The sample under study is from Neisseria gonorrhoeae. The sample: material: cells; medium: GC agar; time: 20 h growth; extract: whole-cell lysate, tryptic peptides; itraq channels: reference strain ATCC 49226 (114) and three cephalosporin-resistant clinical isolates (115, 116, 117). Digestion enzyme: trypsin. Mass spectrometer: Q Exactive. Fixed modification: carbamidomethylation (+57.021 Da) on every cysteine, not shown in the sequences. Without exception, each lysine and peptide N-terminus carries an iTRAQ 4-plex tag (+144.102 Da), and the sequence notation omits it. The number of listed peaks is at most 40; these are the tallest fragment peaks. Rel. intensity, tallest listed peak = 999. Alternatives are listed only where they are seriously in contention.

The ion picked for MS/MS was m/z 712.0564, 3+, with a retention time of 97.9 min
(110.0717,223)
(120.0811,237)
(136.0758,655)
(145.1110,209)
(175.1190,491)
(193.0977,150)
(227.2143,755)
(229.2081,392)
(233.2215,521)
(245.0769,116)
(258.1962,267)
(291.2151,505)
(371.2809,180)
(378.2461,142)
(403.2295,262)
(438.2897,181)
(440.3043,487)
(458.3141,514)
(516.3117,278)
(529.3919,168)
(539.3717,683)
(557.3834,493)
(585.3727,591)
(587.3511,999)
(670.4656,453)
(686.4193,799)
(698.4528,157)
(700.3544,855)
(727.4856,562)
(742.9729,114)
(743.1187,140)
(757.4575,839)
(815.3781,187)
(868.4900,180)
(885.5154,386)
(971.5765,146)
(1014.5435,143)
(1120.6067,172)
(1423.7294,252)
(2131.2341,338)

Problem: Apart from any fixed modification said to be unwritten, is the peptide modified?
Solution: No, none to report.

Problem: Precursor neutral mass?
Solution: 2133.147 Da, found by subtracting 1.00728 from the m/z and multiplying the difference by 3.

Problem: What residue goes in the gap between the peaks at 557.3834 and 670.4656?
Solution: That is a gap of 113.0822, so it matches leucine or isoleucine (L/I) (residue mass 113.0841).

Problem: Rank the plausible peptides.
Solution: LLSVLGYDDEQAVAIVER, very high

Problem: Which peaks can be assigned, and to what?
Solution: {"imm. Y": 136.0758, "tag ion": 145.1110, "y1": 175.1190, "int. DE": 245.0769, "b1": 258.1962, "b2": 371.2809, "y3": 403.2295, "b3-H2O": 440.3043, "b3": 458.3141, "y4": 516.3117, "b4-H2O": 539.3717, "b4": 557.3834, "y5": 587.3511, "b5": 670.4656, "y6": 686.4193, "b6": 727.4856, "y7": 757.4575, "y8-NH3": 868.4900, "y8": 885.5154, "y9": 1014.5435, "b9": 1120.6067}

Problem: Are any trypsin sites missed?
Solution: No, none.

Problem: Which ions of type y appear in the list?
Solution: y1, y3, y4, y5, y6, y7, y8 and y9.

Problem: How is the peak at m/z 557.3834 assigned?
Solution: Assignment for m/z 557.3834: b4, i.e. the first 4 residues (LLSV), charge 1+.